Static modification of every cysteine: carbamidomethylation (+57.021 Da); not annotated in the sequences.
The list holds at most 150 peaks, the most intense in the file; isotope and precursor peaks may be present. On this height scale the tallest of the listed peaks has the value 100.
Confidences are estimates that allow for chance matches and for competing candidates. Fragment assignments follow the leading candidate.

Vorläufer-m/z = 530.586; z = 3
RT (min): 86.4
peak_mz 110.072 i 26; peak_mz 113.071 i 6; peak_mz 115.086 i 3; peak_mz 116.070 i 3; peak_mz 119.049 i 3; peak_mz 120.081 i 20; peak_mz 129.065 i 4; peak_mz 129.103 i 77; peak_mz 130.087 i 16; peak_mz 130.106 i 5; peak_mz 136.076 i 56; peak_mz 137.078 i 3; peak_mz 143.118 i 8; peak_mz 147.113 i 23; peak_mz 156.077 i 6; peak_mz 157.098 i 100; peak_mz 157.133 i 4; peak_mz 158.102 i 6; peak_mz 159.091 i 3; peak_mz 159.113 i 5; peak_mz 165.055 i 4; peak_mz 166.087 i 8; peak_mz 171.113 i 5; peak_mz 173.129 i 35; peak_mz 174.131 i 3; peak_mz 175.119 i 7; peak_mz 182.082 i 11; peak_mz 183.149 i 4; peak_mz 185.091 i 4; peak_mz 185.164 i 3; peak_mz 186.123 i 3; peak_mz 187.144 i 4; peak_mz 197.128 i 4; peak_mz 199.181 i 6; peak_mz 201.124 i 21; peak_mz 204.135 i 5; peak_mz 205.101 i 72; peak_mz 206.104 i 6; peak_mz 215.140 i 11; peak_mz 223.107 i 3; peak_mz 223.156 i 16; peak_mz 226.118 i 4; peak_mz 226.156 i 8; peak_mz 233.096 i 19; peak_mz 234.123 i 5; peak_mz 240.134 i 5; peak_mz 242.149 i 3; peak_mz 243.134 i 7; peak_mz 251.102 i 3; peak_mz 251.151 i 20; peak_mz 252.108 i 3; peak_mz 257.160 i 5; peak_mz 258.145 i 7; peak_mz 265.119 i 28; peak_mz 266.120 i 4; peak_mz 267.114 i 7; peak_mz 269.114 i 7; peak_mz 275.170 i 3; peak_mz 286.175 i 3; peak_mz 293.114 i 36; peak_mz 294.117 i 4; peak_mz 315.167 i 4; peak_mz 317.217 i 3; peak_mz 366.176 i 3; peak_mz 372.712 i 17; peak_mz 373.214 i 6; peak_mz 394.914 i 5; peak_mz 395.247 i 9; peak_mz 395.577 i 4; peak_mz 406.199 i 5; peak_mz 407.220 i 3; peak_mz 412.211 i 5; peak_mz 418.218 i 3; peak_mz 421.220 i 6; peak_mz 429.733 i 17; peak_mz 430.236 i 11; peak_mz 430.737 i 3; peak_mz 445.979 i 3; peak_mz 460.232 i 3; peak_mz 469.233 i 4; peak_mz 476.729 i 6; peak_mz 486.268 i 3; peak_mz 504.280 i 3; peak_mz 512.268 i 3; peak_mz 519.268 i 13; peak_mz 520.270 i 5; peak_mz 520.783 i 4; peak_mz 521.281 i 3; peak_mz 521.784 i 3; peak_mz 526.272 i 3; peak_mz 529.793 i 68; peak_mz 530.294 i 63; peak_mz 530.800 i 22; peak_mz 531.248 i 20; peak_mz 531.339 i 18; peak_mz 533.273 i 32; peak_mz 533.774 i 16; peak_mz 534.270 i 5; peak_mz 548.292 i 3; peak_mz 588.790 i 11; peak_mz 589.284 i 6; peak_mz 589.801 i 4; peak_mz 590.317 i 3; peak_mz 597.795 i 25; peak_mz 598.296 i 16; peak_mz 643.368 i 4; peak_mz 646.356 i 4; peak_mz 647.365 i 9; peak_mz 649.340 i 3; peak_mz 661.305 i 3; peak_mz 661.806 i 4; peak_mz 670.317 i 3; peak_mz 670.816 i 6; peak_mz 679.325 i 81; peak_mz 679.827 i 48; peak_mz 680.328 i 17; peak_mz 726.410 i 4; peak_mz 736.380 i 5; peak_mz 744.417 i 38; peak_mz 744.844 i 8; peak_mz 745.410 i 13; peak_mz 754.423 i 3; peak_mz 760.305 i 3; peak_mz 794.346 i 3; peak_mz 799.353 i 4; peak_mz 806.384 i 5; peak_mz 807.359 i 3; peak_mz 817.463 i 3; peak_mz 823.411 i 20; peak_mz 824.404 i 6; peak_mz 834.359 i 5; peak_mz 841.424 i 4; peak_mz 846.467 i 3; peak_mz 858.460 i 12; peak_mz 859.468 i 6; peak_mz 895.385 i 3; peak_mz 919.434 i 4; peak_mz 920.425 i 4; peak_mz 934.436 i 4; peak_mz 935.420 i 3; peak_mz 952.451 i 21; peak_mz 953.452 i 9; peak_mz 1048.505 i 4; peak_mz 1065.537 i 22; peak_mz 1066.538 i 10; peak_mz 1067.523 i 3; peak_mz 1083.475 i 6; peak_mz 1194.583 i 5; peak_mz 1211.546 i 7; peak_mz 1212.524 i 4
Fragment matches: y1 +K 147.113 | y2 +Q 275.170 | y5 +RSM 649.340 | y6 +S 736.380 | y7 +S 823.411 | y7++ 412.211 | y8 +E 952.451 | y8++ 476.729 | y9 +L 1065.537 | y9++ 533.273 | y10 +E 1194.583 | y10++ 597.795 | y11++ +Y 679.325 | y12++ +M 744.844 | b2 +TM 233.096 | y1-H2O 129.103 | y1-NH3 130.087 | y2-H2O 257.160 | y2-NH3 258.145 | y7-NH3 806.384 | y8-H2O 934.436 | y8-NH3 935.420 | y9-NH3 1048.505 | y10-H2O++ 588.790 | y10-NH3++ 589.284 | y11-H2O++ 670.317 | y11-NH3++ 670.816 | a2 205.101 | int. YEL 406.199 | imm Y 136.076 | y1-H2O M+1 130.106 | imm Y M+1 137.078 | a2 M+1 206.104 | y9++ M+1 533.774 | y10++ M+1 598.296 | y11++ M+1 679.827 | y11++ M+2 680.328 | y8 M+1 953.452 | y9 M+1 1066.538
Candidate: TMYELESSRSMQK
Match probability: 0.99
Mods: none
Elemental formula: C65H108N18O24S2
Intensity explained: 40%
From protein: Trafficking protein particle complex subunit 12 (TRAPPC12, Q8WVT3)
Position in protein: 699-711
Neutral mass: 1588.736 Da

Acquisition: The sample was sourced from Homo sapiens. Sample conditions: material: glioblastoma cell line cells. The fragments were produced by HCD.